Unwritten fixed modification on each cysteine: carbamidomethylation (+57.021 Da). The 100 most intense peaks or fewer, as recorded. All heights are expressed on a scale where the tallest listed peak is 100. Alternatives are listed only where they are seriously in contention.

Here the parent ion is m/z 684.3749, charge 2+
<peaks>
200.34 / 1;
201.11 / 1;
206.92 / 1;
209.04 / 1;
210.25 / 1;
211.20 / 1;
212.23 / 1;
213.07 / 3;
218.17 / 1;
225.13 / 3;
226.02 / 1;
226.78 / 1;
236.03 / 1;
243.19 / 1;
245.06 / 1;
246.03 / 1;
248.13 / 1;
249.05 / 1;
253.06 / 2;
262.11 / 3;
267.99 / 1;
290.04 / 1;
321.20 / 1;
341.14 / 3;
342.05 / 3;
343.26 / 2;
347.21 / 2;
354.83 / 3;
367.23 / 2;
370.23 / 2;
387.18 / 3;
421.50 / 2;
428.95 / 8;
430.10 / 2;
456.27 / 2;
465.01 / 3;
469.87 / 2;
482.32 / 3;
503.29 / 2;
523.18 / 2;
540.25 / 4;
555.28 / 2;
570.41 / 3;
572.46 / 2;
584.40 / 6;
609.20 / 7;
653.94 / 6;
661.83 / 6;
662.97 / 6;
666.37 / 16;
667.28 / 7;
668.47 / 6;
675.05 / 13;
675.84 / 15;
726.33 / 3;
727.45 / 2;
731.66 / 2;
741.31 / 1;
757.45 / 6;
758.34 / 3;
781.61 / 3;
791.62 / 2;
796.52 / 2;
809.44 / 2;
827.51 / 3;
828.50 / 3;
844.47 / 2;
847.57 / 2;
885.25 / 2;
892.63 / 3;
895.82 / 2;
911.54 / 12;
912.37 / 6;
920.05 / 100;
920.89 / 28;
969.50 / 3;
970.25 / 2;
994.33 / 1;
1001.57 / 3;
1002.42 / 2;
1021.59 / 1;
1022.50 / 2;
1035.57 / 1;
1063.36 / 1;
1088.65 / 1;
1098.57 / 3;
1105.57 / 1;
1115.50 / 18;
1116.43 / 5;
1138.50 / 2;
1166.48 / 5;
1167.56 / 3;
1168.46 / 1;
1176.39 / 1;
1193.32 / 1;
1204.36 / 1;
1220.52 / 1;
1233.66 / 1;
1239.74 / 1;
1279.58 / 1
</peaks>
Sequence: (+26)-LLNDEDPVVVTK
P(correct): 0.85
Next best: -
Modifications: an acetaldehyde adduct on the N-terminus
Calculated mass: 1366.7344 Da
Precursor mass error: +0.6 ppm
Intensity explained: 15%
Bond coverage: 6 of 11
Taxon: Homo sapiens
Measured neutral mass: 1366.735 Da
Residues whose order the peaks leave open: L1-L2, P7-V9, V10-K12
Assigned peaks:
225.13  a2
347.21  y3
482.32  b4
675.05  parent-H2O++
726.33  b6
757.45  y7
758.34  y7 13C
1001.57  y9
1002.42  y9 13C
1098.57  y10-NH3
1115.50  y10
1116.43  y10 13C

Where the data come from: Sample species: Homo sapiens. Sample details: strain: MCF-7; material: cells; extract: immunoprecipitate, in-gel trypsin digest. The proteins had been digested by trypsin. Low-resolution MS/MS; allow 0.5 m/z on fragment masses.